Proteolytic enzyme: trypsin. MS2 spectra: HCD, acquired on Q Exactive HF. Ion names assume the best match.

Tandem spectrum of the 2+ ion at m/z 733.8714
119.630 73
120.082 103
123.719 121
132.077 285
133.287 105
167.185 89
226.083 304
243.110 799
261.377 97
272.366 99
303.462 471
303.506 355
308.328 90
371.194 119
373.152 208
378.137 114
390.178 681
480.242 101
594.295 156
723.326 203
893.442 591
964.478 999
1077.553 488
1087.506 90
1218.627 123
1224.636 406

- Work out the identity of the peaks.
  480.242 is y4 | 594.295 is y5 +N | 723.326 is y6 +E | 893.442 is y8 +GI | 964.478 is y9 +A | 1077.553 is y10 +I | 1224.636 is y11 +F | 243.110 is b2 +NQ | 390.178 is b3 +F | 226.083 is b2-17 | 373.152 is b3-17 | 371.194 is internal AGIE | 120.082 is immonium F

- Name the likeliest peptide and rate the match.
  NQFIAGIENFDAK [99%]

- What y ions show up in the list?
  y4, y5, y6, y8, y9, y10 and y11.